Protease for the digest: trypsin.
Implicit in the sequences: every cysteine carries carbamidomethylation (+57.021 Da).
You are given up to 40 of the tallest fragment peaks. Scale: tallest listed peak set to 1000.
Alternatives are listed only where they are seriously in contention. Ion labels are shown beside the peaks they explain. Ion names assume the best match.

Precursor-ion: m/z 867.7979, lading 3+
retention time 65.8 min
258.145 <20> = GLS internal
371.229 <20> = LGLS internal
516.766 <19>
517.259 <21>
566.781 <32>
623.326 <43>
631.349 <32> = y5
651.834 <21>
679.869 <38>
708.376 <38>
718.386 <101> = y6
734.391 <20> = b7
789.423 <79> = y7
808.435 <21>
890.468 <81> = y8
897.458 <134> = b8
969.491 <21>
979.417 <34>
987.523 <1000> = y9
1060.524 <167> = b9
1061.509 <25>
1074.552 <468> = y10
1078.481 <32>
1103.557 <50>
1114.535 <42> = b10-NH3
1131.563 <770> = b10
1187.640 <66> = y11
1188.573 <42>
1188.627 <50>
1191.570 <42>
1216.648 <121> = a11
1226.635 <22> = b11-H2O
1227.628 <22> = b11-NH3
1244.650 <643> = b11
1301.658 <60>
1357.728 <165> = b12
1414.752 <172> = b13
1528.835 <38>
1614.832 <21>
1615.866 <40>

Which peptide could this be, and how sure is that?
PTARPPNYYAILGLSPTASTNQIR (99%)

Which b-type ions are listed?
b7, b8, b9, b10, b11, b12 and b13.

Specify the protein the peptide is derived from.
J domain-containing protein (SMACR_05979, A0A8S8ZX91), residues 2 to 25.

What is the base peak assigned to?
m/z 987.523 is assigned as y9, that is, the last 9 residues (PTASTNQIR), charge 1+.

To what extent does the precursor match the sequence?
The expected m/z is 867.7976, making the error +0.3 ppm.